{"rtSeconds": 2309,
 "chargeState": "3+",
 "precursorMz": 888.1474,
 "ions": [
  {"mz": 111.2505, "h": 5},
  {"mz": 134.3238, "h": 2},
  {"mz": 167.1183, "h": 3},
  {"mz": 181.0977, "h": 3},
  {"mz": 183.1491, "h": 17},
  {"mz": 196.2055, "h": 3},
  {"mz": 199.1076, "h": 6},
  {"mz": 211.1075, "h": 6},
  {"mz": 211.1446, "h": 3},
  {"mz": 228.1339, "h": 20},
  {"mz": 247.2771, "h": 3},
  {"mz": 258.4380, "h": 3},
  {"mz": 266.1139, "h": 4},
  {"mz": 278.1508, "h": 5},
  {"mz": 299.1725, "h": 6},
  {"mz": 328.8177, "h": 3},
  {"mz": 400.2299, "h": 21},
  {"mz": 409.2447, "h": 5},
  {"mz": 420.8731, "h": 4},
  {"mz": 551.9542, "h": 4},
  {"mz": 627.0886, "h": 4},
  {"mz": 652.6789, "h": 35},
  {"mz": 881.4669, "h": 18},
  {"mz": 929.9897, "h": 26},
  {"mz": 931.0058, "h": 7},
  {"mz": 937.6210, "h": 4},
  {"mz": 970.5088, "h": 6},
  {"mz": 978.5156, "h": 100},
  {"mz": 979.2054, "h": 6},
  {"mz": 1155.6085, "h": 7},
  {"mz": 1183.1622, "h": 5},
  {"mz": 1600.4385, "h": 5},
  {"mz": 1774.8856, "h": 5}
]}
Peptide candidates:
1. LNAPTPIPPPITSHAGQEEALKPQR 90%
Intensity explained: 67% | From protein: Uncharacterized protein C8orf74 (C8orf74, Q6P047) | Residues: 259-283 | Species: Homo sapiens | Residues whose order the peaks leave open: L1-N2, P4-I7, P10-A15, G16-K22, P23-R25
Assigned peaks: 181.0977 is PT-H2O internal | 183.1491 is PI-CO internal | 199.1076 is PT internal | 211.1075 is b2-NH3 | 211.1446 is PI internal | 228.1339 is b2 | 299.1725 is b3 | 400.2299 is y3 | 409.2447 is PTPI internal | 881.4669 is y16²⁺ | 929.9897 is y17²⁺ | 978.5156 is y18²⁺ | 1155.6085 is y10

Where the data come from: Source organism: Homo sapiens. Fragmented using HCD.